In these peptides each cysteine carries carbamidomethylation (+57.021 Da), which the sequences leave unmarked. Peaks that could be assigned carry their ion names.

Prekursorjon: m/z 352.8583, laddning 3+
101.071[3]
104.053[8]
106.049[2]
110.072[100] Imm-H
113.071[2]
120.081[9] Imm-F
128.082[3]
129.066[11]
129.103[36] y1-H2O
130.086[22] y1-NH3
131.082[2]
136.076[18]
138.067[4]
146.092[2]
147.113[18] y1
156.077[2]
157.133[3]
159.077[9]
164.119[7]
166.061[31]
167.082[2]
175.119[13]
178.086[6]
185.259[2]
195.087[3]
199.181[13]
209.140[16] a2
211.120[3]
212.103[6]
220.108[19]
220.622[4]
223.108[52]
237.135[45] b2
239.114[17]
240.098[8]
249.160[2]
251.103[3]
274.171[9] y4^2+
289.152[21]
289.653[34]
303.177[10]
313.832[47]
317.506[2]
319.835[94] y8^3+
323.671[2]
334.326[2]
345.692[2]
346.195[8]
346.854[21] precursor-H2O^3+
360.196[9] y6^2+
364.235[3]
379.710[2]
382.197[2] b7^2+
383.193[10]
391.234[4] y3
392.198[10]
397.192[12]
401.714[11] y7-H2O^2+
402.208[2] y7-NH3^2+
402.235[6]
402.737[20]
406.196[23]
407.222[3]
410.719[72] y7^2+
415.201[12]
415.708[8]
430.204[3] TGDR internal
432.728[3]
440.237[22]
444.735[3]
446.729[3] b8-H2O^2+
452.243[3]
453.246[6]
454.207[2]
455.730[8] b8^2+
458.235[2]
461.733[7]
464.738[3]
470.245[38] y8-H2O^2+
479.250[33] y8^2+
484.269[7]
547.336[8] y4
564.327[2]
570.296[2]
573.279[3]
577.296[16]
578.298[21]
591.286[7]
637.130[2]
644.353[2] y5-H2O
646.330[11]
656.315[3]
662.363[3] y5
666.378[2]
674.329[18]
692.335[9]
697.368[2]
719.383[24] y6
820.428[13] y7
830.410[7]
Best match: VHTGDRPFK
Estimated confidence: firm
Other candidates: none close
Modified residues: none
Calculated mass: 1055.5512 Da
Precursor error: +1.7 ppm
Intensity explained: 48%
Bonds covered: 8 of 8
Source protein: Zinc finger protein 668 (ZNF668, Q96K58)
Location: 329-337
Measured neutral mass: 1055.553 Da
Residues whose order the peaks leave open: none

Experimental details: The sample is from Homo sapiens. The peptides come from proteins digested with trypsin. How were the ions fragmented? By HCD.